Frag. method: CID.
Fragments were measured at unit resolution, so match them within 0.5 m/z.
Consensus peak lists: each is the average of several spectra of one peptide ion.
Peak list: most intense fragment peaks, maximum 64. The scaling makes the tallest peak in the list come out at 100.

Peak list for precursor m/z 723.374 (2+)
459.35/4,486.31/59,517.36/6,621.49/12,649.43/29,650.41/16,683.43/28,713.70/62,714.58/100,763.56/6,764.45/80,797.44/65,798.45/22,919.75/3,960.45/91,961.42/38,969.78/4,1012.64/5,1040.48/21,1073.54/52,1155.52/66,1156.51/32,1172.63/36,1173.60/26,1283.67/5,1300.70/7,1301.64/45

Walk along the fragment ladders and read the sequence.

A neutral mass of 1444.733 Da follows from the precursor at m/z 723.374 with charge 2+.

y ions: C-terminus first, starting mass water plus a proton (19.018):
y? 797.44: +778.42 = residues not identified by this step
y? 960.45: +163.01 = Y
y? 1073.54: +113.09 = L/I
y? 1172.63: +99.09 = V
Subtracting the last y ion from MH+: 273.11 = E with the terminal +144.10

b fragments, read from the N-terminus, starting with one proton (1.007):
b? 486.31: +485.30 = residues not identified by this step
b? 649.43: +163.12 = Y
b? 764.45: +115.02 = D
b? 1040.48: +276.03 = a gap consistent with E + F, or E + M(+15.99), or L/I + Y
b? 1155.52: +115.04 = D
From: last b ion; to: whole peptide (MH+ - H2O); difference: 272.21 = K(+144.10)

These singly charged ions give only part of the sequence: [+144.1021]-EVLYD[276.03]DK[+144.1021]. L stands for leucine or isoleucine, which have the same mass.

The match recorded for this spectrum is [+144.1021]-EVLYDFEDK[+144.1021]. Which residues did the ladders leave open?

- FE: calculated 276.111, observed 276.03
Peptide mass: 1444.733 Da (calculated).

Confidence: confident
Marked peaks: 486.31 b3; 517.36 y3-H2O; 649.43 b4; 650.41 b4 iso1; 714.58 p-H2O++; 764.45 b5; 797.44 y5; 798.45 y5 iso1; 960.45 y6; 961.42 y6 iso1; 1012.64 a7; 1040.48 b7; 1073.54 y7; 1155.52 b8; 1156.51 b8 iso1; 1172.63 y8; 1173.60 y8 iso1